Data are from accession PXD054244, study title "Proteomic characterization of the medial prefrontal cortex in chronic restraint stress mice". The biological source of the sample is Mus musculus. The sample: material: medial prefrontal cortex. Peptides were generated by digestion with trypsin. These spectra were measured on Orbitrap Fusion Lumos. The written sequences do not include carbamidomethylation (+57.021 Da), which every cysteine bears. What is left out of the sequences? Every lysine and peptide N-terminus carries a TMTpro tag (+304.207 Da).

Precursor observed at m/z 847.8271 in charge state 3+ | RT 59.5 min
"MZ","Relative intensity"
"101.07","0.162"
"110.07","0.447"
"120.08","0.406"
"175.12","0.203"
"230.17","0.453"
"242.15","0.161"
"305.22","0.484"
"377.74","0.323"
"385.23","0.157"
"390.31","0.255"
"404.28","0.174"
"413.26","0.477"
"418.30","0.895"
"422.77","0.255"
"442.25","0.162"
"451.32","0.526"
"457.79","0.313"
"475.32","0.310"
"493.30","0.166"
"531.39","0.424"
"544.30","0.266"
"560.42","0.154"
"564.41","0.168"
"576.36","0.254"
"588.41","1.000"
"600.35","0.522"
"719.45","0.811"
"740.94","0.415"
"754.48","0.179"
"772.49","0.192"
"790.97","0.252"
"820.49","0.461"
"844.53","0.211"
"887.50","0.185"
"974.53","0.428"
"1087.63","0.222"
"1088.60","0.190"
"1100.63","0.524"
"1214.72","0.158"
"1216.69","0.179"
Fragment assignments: y1 +R at 175.12, y5 at 600.35, y8 +SSL at 887.50, y9 +S at 974.53, y10²⁺ +L at 544.30, b1 +L at 418.30, b2 +L at 531.39, b3 +G at 588.41, b5 +PS at 772.49, b9 at 1100.63, b5-H2O at 754.48, a1 at 390.31, a3 at 560.42, Imm-Q at 101.07, whole tag at 305.22
Best candidate: LLGPSAAADILQLSSSLPLQSR
Certainty: high, 90%
PTMs: only the fixed ones
Calculated monoisotopic mass: 2540.4498 Da
Mass error: +3.8 ppm
Bond coverage: 10 of 21
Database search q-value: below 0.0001
Protein: E3 ubiquitin-protein ligase HUWE1 (Huwe1, Q7TMY8)
Order not fixed by the main ion series: P4-S5, A6-D9, I10-Q12, S15-L17, P18-S21